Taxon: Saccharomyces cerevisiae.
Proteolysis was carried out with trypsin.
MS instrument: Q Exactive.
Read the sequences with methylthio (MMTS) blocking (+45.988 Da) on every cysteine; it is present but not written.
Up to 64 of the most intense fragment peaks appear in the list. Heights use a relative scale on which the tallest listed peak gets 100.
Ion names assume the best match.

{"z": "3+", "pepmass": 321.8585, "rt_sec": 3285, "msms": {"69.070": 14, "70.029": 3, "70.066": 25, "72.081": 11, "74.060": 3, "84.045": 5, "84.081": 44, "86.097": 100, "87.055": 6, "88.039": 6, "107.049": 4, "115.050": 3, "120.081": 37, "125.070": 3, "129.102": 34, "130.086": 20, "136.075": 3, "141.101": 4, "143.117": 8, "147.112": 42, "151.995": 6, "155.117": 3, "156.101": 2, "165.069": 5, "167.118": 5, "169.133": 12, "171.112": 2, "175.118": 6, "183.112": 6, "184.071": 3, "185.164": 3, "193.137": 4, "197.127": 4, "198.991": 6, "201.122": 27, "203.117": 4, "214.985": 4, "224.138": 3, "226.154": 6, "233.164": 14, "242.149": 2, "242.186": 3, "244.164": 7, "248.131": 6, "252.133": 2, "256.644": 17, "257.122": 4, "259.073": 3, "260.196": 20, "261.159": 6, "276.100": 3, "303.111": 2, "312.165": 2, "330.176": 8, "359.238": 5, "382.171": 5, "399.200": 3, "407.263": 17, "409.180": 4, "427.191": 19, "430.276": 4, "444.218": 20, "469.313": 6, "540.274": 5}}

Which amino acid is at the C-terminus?
K (lysine).

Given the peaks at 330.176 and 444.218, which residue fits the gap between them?
Observed difference: 114.042. Matching residue: asparagine (N). Residue mass: 114.043.

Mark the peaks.
86.097 → L/I immonium
84.081 → K-17 immonium
147.112 → y1
120.081 → F immonium
129.102 → y1-18
444.218 → b5
260.196 → y2
130.086 → y1-17
427.191 → b5-17
407.263 → y3
233.164 → internal IF-28
330.176 → b4
261.159 → internal IF
87.055 → N immonium
540.274 → b6-17
74.060 → y1(2+)
242.186 → y2-18
312.165 → b4-18

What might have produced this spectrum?
#1 KGSGNIFIK, secure

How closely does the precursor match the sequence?
Since the calculated m/z is 321.8589, the error works out to -1.3 ppm.

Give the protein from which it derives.
Polyadenylate-binding protein, cytoplasmic and nuclear (PAB1, P04147), residues 123 to 131.

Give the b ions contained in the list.
b4 and b5.